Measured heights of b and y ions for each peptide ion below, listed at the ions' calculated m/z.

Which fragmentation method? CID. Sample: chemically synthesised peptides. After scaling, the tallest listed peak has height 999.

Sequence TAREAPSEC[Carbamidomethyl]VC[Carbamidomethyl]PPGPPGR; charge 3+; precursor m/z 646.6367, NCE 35
213.627 [17] y_4(2+)
232.140 [11] y_2
242.137 [16] y_5(2+)
265.140 [5] b_5(2+)
290.664 [72] y_6(2+)
329.193 [35] y_3
339.190 [578] y_7(2+)
357.182 [19] b_7(2+)
419.205 [206] y_8(2+)
421.704 [37] b_8(2+)
426.246 [105] y_4
458.236 [38] b_4
483.267 [85] y_5
501.719 [147] b_9(2+)
529.273 [114] b_5
551.253 [440] b_10(2+)
580.320 [214] y_6
613.276 [129] y_11(2+)
626.326 [146] b_6
631.269 [999] b_11(2+)
677.373 [995] y_7
679.795 [97] b_12(2+)
705.319 [113] y_13(2+)
713.358 [48] b_7
728.321 [64] b_13(2+)
740.837 [25] y_14(2+)
756.832 [157] b_14(2+)
805.359 [93] y_15(2+)
837.404 [477] y_8
842.400 [55] b_8
853.885 [44] b_16(2+)
882.396 [65] b_17(2+)
883.409 [43] y_16(2+)
918.928 [12] y_17(2+)
936.472 [59] y_9
1002.431 [41] b_9
1096.503 [21] y_10
1101.499 [152] b_10
1225.545 [1] y_11
1261.530 [205] b_11
1312.577 [1] y_12
1358.583 [1] b_12
1409.630 [3] y_13
1512.657 [1] b_14

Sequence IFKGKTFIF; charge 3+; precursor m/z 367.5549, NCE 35
166.086 [999] y_1
195.131 [11] b_3(2+)
261.160 [116] b_2
279.170 [77] y_2
356.705 [814] y_6(2+)
389.255 [11] b_3
426.239 [46] y_3
446.276 [25] b_4
468.289 [601] b_8(2+)
494.287 [262] y_8(2+)
527.286 [12] y_4
655.381 [6] y_5
675.419 [128] b_6
822.487 [38] b_7

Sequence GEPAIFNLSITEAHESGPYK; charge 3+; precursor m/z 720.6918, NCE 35
284.124 [9] b_3
310.176 [1] y_2
355.161 [38] b_4
407.229 [2] y_3
409.196 [3] y_7(2+)
444.714 [5] y_8(2+)
464.250 [2] y_4
468.245 [133] b_5
509.235 [9] y_9(2+)
551.282 [7] y_5
615.314 [30] b_6
616.301 [17] y_11(2+)
680.325 [6] y_6
729.357 [3] b_7
740.875 [1] b_14(2+)
773.381 [155] y_14(2+)
805.396 [3] b_15(2+)
817.384 [6] y_7
842.441 [10] b_8
846.915 [999] y_15(2+)
848.912 [17] b_16(2+)
877.423 [1] b_17(2+)
888.421 [4] y_8
903.457 [348] y_16(2+)
925.950 [1] b_18(2+)
929.473 [5] b_9
1007.481 [4] b_19(2+)
1017.464 [3] y_9
1042.557 [3] b_10
1118.511 [5] y_10
1143.604 [2] b_11
1231.595 [1] y_11
1272.647 [1] b_12
1318.627 [2] y_12
1343.684 [1] b_13

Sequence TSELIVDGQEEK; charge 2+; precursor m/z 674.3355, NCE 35
189.087 [1] b_2
276.155 [24] y_2
318.130 [72] b_3
353.156 [1] y_6(2+)
402.690 [2] y_7(2+)
405.198 [54] y_3
431.214 [240] b_4
459.232 [4] y_8(2+)
533.257 [35] y_4
544.298 [384] b_5
580.296 [75] y_10(2+)
590.278 [301] y_5
643.366 [271] b_6
705.305 [518] y_6
758.393 [161] b_7
804.373 [999] y_7
815.415 [22] b_8
917.457 [403] y_8
943.473 [54] b_9
1030.542 [127] y_9
1072.516 [30] b_10
1159.584 [44] y_10
1201.558 [60] b_11
1246.616 [1] y_11

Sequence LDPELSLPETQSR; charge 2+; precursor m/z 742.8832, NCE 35
229.118 [9] b_2
262.151 [4] y_2
359.180 [7] y_6(2+)
390.210 [11] y_3
455.214 [47] b_4
459.238 [4] y_8(2+)
491.257 [24] y_4
568.298 [183] b_5
580.301 [3] y_10(2+)
620.300 [44] y_5
628.828 [999] y_11(2+)
655.330 [140] b_6
686.341 [75] y_12(2+)
717.353 [734] y_6
768.414 [510] b_7
830.437 [153] y_7
865.467 [23] b_8
917.469 [272] y_8
994.509 [18] b_9
1030.553 [58] y_9
1095.557 [10] b_10
1159.595 [6] y_10
1223.615 [14] b_11
1256.648 [17] y_11
1310.647 [13] b_12